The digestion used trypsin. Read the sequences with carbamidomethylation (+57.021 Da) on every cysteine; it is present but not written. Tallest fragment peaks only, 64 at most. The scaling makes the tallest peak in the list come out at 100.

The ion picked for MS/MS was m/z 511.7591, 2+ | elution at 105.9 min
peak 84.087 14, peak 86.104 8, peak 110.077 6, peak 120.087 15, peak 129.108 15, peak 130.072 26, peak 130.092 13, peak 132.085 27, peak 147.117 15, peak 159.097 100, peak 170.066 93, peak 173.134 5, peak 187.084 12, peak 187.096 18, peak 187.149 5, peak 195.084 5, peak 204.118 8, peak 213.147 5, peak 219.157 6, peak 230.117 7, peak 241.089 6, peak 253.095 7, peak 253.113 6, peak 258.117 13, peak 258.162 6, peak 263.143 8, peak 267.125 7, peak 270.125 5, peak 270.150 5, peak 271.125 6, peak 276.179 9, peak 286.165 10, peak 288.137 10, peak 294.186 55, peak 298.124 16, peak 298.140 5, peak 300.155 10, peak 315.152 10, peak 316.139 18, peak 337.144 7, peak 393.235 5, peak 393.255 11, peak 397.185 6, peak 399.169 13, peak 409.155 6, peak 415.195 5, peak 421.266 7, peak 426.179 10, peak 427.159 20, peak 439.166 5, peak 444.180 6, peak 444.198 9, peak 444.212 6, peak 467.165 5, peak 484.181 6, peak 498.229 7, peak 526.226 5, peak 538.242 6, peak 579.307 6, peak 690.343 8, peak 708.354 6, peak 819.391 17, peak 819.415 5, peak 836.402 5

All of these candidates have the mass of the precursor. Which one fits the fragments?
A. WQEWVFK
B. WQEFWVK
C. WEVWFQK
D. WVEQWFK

A.

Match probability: 0.99
Peaks accounted for:
| m/z | ion |
|---|---|
| 159.097 | a(1) |
| 294.186 | y(2) |
| 427.159 | b(3)-NH3 |
| 298.124 | b(2)-NH3 |
| 147.117 | y(1) |
| 393.255 | y(3) |
| 315.152 | b(2) |
| 426.179 | b(3)-H2O |
| 690.343 | y(5)-H2O |
| 397.185 | int. EWV-H2O |
| 444.180 | b(3) |
| 579.307 | y(4) |
| 708.354 | y(5) |
| 819.415 | y(6)-NH3 |
| 415.195 | int. EWV |
| 836.402 | y(6) |